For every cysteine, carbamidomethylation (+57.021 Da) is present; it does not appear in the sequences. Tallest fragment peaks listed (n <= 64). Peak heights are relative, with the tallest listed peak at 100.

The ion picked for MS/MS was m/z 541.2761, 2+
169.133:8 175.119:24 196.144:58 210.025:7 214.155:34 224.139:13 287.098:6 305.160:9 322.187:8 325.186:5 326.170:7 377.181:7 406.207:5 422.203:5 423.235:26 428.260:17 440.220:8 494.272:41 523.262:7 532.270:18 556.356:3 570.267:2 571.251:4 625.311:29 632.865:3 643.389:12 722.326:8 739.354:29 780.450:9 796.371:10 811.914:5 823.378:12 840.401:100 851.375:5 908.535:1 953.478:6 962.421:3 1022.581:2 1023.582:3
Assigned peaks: y7 840.401 | y4 494.272 | a2 214.155 | y5 625.311 | y6 739.354 | y3 423.235 | y1 175.119 | precursor-H2O^2 532.270 | b2-H2O 224.139 | y7-NH3 823.378 | y2-NH3 305.160 | y6-NH3 722.326 | y2 322.187 | b3-NH3 326.170 | y8 953.478 | y3-NH3 406.207 | b3-H2O 325.186 | b5-NH3 571.251 | b5-H2O 570.267
Best hit: QITNMATFR
Chance of being right: 99%
Lower-ranked matches: none found
Mods: none
Precursor mass error: -0.9 ppm
Explained intensity: 68%
Backbone bonds with an ion: 8 of 8
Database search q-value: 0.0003
Protein's organism: Salmo salar
Observed mass: 1080.538 Da
Stretches of unproven order: none

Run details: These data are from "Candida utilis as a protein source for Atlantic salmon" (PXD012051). Taxonomy: Salmo salar. Sample conditions: material: blood plasma. Digest: trypsin. The instrument was Q Exactive.